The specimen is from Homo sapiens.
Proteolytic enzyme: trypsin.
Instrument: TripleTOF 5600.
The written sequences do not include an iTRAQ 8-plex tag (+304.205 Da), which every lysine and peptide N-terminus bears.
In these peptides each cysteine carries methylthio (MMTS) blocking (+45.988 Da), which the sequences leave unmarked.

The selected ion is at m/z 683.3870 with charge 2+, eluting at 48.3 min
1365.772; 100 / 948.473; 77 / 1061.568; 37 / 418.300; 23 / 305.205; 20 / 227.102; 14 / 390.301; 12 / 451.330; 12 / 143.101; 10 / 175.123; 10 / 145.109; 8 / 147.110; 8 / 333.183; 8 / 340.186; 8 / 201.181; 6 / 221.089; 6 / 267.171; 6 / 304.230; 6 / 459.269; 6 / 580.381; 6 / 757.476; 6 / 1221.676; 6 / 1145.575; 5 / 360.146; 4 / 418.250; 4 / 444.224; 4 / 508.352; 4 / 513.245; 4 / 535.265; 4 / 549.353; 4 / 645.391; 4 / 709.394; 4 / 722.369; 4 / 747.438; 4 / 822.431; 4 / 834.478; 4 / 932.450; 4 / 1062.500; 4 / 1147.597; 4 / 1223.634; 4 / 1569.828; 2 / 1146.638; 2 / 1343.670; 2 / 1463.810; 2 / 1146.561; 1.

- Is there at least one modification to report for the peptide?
  No, there is none to report.

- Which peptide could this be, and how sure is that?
  * LPELFETGR, high, 90%

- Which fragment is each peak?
  333.183: y3, 340.186: internal PEL, 390.301: a1, 418.300: b1, 444.224: y4-H2O, 722.369: y6, 757.476: b4, 948.473: y8

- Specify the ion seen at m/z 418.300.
  The peak at m/z 418.300 is b1: the first residue (L), charge 1+.

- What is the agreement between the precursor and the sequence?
  The theoretical value, m/z 683.3876, yields a relative error of -0.9 ppm.